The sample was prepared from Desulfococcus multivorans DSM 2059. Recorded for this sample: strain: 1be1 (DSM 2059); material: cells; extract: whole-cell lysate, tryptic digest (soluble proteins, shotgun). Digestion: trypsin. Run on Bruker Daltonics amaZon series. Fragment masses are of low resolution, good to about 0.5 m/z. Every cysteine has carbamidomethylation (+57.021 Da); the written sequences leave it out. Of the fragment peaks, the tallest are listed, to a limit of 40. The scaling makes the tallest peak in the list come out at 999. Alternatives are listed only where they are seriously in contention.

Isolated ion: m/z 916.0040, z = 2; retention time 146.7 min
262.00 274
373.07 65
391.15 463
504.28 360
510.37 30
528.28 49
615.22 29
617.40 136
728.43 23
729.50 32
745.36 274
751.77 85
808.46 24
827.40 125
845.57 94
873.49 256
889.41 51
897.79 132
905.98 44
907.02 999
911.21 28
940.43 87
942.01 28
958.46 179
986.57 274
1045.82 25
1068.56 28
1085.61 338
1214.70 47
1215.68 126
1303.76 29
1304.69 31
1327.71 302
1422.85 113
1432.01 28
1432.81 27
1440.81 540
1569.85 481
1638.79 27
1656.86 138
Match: TNIAQSMVIQQLIESR
Certainty: high, 99%
Modified residues: none
Formula: C77H135N23O26S
Precursor error: +14.5 ppm
Backbone bonds with an ion: 13 of 15
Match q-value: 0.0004
Measured neutral mass: 1829.993 Da
Order taken from the database: T1-N2, A4-Q5
Peak identities: 262.00 is y2, 373.07 is y3-18, 391.15 is y3, 504.28 is y4, 510.37 is b5-18, 528.28 is b5, 615.22 is b6, 617.40 is y5, 729.50 is b7-17, 745.36 is y6, 751.77 is y13^2, 808.46 is y14^2, 827.40 is b8-18, 845.57 is b8, 873.49 is y7, 907.02 is p-18^2, 940.43 is b9-18, 958.46 is b9, 986.57 is y8, 1085.61 is y9, 1214.70 is b11, 1303.76 is y11, 1327.71 is b12, 1422.85 is b13-18, 1440.81 is b13, 1569.85 is b14, 1638.79 is b15-18, 1656.86 is b15